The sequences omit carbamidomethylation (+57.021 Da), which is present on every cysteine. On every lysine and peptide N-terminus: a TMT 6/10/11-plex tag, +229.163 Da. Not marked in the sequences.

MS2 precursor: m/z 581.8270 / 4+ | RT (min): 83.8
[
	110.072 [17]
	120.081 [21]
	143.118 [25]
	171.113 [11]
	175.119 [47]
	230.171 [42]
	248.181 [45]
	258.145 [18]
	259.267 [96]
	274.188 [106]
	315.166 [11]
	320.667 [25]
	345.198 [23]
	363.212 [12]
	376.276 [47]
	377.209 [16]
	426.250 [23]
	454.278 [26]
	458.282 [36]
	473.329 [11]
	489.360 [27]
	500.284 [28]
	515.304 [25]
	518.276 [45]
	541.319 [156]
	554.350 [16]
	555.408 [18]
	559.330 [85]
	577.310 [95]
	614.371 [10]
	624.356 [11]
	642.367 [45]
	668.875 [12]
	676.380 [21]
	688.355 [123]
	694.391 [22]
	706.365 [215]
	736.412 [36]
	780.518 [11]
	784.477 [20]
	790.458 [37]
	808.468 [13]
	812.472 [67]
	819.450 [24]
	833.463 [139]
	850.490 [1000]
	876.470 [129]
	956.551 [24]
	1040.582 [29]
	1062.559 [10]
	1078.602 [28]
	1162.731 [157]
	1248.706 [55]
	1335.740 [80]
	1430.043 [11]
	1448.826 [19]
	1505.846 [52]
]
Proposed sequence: DLTM[Oxidation]LGLSGIIDPPRPEVR
Probability correct: 0.99
PTMs: oxidation on M4
Calculated monoisotopic mass: 2323.2773 Da
Intensity explained: 76%
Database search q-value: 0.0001
Taxon: Bacillus subtilis
Stretches of unproven order: G9-I10, I11-D12, P13-R15, P16-E17
Fragment ions:
| m/z | ion |
|---|---|
| 175.12 | y1 |
| 274.19 | y2 |
| 500.28 | y4 |
| 850.49 | y7 |
| 1078.60 | y9 |
| 1248.71 | y11 |
| 1335.74 | y12 |
| 1448.83 | y13 |
| 1505.85 | y14 |
| 345.20 | b1 |
| 458.28 | b2 |
| 559.33 | b3 |
| 706.37 | b4 |
| 819.45 | b5 |
| 876.47 | b6 |
| 736.41 | y6-NH3 |
| 833.46 | y7-NH3 |
| 541.32 | b3-H2O |
| 642.37 | b4-CH4SO |
| 688.36 | b4-H2O |
| 812.47 | b6-CH4SO |
| 143.12 | int(LG-CO) |
| 171.11 | int(LG) |
| 258.15 | int(GLS) |
| 315.17 | int(GLSG) |
| 577.31 | int(PPRPE) |
| 676.38 | int(PPRPEV) |
| 230.17 | cleaved tag |

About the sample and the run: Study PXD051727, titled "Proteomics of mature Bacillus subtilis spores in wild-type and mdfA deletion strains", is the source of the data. In terms of species, the sample is from Bacillus subtilis PY79. Experimental condition: strain: PY79; material: mature spores; extract: high pH reversed-phase peptide fraction; fraction: 6. The proteins underwent trypsin digestion. For these measurements the instrument was Orbitrap Fusion.